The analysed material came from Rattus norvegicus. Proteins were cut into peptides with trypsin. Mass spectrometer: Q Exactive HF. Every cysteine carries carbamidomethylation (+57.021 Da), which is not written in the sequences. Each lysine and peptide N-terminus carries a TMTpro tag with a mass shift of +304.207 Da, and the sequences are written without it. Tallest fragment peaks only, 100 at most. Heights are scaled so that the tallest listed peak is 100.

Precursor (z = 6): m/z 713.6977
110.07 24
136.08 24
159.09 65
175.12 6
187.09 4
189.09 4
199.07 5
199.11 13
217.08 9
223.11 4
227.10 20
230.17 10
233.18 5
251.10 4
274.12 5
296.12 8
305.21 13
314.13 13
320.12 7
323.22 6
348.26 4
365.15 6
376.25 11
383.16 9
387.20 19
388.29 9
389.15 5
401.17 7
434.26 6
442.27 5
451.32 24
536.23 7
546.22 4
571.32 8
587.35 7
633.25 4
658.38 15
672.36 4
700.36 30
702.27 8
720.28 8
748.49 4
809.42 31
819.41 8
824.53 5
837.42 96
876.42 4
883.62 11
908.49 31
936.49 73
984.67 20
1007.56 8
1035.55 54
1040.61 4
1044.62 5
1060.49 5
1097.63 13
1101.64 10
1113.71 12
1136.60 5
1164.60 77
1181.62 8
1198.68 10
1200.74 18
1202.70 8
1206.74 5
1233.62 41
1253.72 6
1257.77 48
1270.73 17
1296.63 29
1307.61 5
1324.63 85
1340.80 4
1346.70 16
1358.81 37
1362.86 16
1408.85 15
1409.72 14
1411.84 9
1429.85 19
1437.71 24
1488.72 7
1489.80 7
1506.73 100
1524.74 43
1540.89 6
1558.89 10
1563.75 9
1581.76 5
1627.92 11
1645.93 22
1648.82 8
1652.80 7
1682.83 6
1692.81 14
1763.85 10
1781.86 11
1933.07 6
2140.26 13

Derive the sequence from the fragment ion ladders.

Precursor at m/z 713.6977 and 6+, hence neutral mass 4276.143 Da.

The y series is read from the C-terminus and starts from water plus a proton (19.018):
y1 451.32: +432.30 = K(+304.21)
y2 883.62: +432.30 = K(+304.21)
y3 984.67: +101.05 = T
y4 1113.71: +129.04 = E
y5 1200.74: +87.03 = S
y6 1257.77: +57.03 = G
y7 1358.81: +101.04 = T
y8 1429.85: +71.04 = A
y9 1558.89: +129.04 = E
y10 1645.93: +87.04 = S
y 1933.07: +287.14 = a gap, perhaps M + R, or T + W
How far from the last y ion to MH+? 2344.08 = an unassigned stretch

b series from the N-terminal end, starting value H+ (1.007):
b1 434.26: +433.25 = E with the terminal +304.21
b2 571.32: +137.06 = H
b3 700.36: +129.04 = E
b4 837.42: +137.06 = H
b5 936.49: +99.07 = V
b6 1035.55: +99.06 = V
b7 1164.60: +129.05 = E
b8 1324.63: +160.03 = C(+57.02)
b9 1437.71: +113.08 = L/I
b10 1524.74: +87.03 = S
b12 1781.86: +257.12 = a gap, perhaps A + W, or E + Q

Joining the ladders at b 1781.86 and y 1933.07: 563.23 = an unassigned stretch

Together the steps give EHEHVVECLS[257.12 Da][563.23 Da][287.14 Da]SEATGSETKK, with each open stretch written as its mass. Any L could be I.

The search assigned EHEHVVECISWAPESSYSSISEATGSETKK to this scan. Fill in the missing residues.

WA accounts for the 257.12 gap (calc. 257.116).
PESSY accounts for the 563.23 gap (calc. 563.223).
SSI accounts for the 287.14 gap (calc. 287.148).
Calculated mass 4276.142 Da; observed 4276.143 Da.

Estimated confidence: 0.99
Marked peaks:
451.32: y_1
883.62: y_2
984.67: y_3
1113.71: y_4
1200.74: y_5
1257.77: y_6
1358.81: y_7
1429.85: y_8
1558.89: y_9
1645.93: y_10
1933.07: y_13
434.26: b_1
571.32: b_2
700.36: b_3
837.42: b_4
936.49: b_5
1035.55: b_6
1164.60: b_7
1324.63: b_8
1437.71: b_9
1524.74: b_10
1781.86: b_12
1340.80: y_7-H2O
1411.84: y_8-H2O
1540.89: y_9-H2O
1627.92: y_10-H2O
819.41: b_4-H2O
1506.73: b_10-H2O
1692.81: b_11-H2O
1763.85: b_12-H2O
1307.61: b_20-H2O++
672.36: a_3
809.42: a_4
908.49: a_5
1007.56: a_6
1136.60: a_7
1296.63: a_8
1409.72: a_9
189.09: internal ES-CO
199.07: internal ES-H2O
199.11: internal PE-CO
217.08: internal ES
223.11: internal SY-CO
227.10: internal PE
251.10: internal SY
274.12: internal SW
296.12: internal PES-H2O
314.13: internal PES
389.15: internal VEC
401.17: internal PESS
110.07: immonium H
136.08: immonium Y
159.09: immonium W
305.21: cleaved tag